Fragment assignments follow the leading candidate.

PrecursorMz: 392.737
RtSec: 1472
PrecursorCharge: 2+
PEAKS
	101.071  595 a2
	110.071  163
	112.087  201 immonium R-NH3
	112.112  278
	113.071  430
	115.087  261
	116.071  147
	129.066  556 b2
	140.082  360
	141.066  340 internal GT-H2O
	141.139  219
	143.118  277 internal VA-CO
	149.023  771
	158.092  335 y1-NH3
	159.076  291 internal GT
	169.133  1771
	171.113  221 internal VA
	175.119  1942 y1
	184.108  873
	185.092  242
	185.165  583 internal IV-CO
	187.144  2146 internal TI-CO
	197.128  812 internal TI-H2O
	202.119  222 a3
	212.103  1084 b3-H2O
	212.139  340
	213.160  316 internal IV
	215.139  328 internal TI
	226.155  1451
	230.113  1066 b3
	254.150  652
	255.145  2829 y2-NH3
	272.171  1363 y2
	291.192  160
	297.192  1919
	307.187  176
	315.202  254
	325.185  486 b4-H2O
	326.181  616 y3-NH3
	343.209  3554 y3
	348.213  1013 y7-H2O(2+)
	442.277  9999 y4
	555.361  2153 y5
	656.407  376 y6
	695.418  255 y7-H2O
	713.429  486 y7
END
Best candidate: AGTIVAPR, 0.99
PTMs: none; Chemical formula: C34H61N11O10; Theoretical neutral mass: 783.4603 Da; Intensity explained: 77%; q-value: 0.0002; Source protein: DUF1400 domain-containing protein (Synpcc7942_2609, Q31JY0); Location: 102-109; Stretches of unproven order: none

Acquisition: In terms of species, the sample is from Synechococcus elongatus PCC 7942 = FACHB-805. Experimental condition: strain: PCC 7942; material: isolated thylakoid membranes; genotype: wild type; medium: BG11; treatment: growth light (40 µmol photons m-2 s-1); time: 14 days. The peptides result from digestion with trypsin. Instrument = Q Exactive.